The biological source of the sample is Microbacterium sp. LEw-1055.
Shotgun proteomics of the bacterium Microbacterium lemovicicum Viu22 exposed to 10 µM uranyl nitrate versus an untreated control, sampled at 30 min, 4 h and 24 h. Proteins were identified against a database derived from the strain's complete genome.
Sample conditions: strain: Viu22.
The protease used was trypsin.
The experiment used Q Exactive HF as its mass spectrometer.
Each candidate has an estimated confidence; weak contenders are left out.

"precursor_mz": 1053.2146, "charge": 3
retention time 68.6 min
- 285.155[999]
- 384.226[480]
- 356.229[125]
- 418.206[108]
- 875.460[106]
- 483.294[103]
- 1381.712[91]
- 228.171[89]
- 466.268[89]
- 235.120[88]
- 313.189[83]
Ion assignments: b3 = 285.155, b4 = 384.226, a4 = 356.229, y4 = 418.206, y8 = 875.460, b5 = 483.294, internal-VK = 228.171, b5-NH3 = 466.268, internal-PH = 235.120
Top hit: GQVVVKPGSVTPHTNFEGTAYILSKEEGGR, 60%; anything else, 40%